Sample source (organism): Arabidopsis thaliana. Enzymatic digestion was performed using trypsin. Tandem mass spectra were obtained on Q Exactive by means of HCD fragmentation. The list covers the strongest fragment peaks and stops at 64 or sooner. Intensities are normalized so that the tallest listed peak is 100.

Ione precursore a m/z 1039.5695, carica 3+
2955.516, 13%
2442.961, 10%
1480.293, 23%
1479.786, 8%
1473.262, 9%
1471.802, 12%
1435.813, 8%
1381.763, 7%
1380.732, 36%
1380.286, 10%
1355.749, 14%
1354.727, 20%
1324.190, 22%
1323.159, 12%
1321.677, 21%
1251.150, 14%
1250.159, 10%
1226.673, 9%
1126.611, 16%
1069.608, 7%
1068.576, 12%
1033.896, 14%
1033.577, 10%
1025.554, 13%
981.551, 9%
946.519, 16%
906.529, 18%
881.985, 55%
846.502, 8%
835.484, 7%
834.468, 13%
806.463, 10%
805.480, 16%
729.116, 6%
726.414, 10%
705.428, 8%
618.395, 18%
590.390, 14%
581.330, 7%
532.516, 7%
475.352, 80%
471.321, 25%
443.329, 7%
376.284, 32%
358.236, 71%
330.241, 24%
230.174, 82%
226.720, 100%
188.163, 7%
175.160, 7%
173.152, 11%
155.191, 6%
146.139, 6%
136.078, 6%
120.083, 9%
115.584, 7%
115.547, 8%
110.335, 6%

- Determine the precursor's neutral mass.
  It comes to 3115.687 Da, via (m/z − 1.00728) × 3.

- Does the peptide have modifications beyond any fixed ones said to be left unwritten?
  Yes, the peptide carries a TMT 6/10/11-plex tag on the N-terminus and a TMT 6/10/11-plex tag on K25.

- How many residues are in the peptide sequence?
  The peptide is 25 residues long.

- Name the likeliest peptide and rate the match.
  (tmt)-QIFSEFSGGIRPVDEVGYTGTGDVK(tmt)
Estimated confidence: 99%

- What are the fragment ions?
  m/z 120.083: F immonium
m/z 136.078: Y immonium
m/z 230.174: tag ion
m/z 330.241: a1
m/z 358.236: b1
m/z 376.284: y1
m/z 443.329: a2
m/z 471.321: b2
m/z 475.352: y2
m/z 590.390: y3
m/z 618.395: b3
m/z 705.428: b4
m/z 726.414: b11 2+
m/z 805.480: y6
m/z 834.468: b5
m/z 835.484: b5 isotope
m/z 881.985: b14 2+
m/z 906.529: y7
m/z 946.519: b15 2+
m/z 981.551: b6
m/z 1033.577: p-H2O 3+
m/z 1033.896: p-NH3 3+
m/z 1068.576: b7
m/z 1069.608: y8
m/z 1126.611: y9
m/z 1226.673: b21-H2O 2+
m/z 1250.159: y22 2+
m/z 1321.677: b23 2+
m/z 1354.727: y11
m/z 1355.749: y11 isotope

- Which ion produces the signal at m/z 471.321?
  The peak at m/z 471.321 is assigned to b2, which represents the first 2 residues (QI), charge 1+.